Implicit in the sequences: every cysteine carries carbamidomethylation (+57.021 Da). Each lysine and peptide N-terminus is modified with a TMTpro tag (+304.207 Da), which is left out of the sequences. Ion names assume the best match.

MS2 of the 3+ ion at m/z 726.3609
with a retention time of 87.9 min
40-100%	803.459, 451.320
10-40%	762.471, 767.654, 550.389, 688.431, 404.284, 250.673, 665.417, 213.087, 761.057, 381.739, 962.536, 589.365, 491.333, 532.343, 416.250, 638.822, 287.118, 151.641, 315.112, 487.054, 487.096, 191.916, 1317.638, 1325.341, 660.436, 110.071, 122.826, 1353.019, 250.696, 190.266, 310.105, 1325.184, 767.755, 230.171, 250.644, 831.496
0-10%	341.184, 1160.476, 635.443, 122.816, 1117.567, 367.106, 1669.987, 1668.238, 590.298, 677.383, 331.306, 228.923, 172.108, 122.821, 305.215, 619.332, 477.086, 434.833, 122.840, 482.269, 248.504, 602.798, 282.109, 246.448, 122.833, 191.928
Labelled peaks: y1 +K at 451.32; y2 +V at 550.39; y3 +D at 665.42; y4 +P at 762.47; y4^2+ at 381.74; b1 +V at 404.28; b2 +Q at 532.34; b3 +G at 589.37; b4 +V at 688.43; b5 +D at 803.46; b8 +PGC at 1117.57; y5-98 at 831.50; y5-98^2+ at 416.25; y6-98 at 962.54; y8-98^2+ at 590.30; y9-98^2+ at 638.82; b10-98 at 1317.64; a4 at 660.44; internal DP at 213.09; internal PGC at 315.11; cleaved tag at 305.22
Candidate peptides:
#1 VQGVDPGCMS(ph)PDVK (99%)
Formula: C77[13C]14H152N19[15N]4O31PS2 | Precursor error: +2.5 ppm | Bond coverage: 10 of 13 | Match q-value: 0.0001 | Protein match: LIM domain kinase 1 (Limk1, P53668) | Protein positions: 201-214 | Protein's organism: Mus musculus | Residues whose order the peaks leave open: P6-C8, M9-S10

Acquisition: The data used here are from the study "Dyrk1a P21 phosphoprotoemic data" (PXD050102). The sample was sourced from Mus musculus. Cleaved with trypsin. Spectra were recorded on Orbitrap Fusion using HCD fragmentation.